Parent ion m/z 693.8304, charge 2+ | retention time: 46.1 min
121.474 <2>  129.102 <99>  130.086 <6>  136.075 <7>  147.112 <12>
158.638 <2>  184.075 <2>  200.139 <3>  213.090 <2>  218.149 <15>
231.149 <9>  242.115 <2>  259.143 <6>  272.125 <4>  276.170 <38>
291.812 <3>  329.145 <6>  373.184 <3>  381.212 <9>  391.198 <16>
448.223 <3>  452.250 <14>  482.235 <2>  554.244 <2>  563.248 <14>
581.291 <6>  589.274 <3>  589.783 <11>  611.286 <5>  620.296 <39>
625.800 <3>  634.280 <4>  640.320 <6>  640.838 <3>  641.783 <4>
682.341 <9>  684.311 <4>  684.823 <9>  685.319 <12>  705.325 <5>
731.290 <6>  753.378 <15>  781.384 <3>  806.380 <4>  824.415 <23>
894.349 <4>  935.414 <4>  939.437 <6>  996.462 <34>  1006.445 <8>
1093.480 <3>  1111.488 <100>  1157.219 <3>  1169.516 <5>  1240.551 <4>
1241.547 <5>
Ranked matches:
#1 FKDGDAATEAYAK (confidence 99%)
Monoisotopic mass: 1385.6463 Da; Precursor error: -0.0 ppm; Backbone bonds with an ion: 12 of 12; Measured neutral mass: 1385.646 Da
Ion assignments:
1111.49 → y11
129.10 → y1-H2O
620.30 → y12(2+)
276.17 → b2
996.46 → y10
824.42 → y8
391.20 → b3
753.38 → y7
218.15 → y2
452.25 → y4
563.25 → b5
147.11 → y1
685.32 → precursor-NH3(2+)
381.21 → y3
684.82 → precursor-H2O(2+)
682.34 → y6
1006.45 → b10
136.08 → immonium Y
939.44 → y9
259.14 → b2-NH3
130.09 → y1-NH3
581.29 → y5
705.33 → b7
1169.52 → b11
611.29 → y12-H2O(2+)
1241.55 → b12 isotope
935.41 → b9
1240.55 → b12
806.38 → b8
634.28 → b6
1093.48 → y11-H2O
373.18 → b3-H2O
200.14 → y2-H2O
448.22 → b4

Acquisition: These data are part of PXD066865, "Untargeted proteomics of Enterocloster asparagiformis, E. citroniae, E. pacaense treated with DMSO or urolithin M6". Sample conditions: material: cell lysate; treatment: vehicle (DMSO); time: 4 h. Proteolytic enzyme: trypsin. Mass spectrometer: Orbitrap Fusion.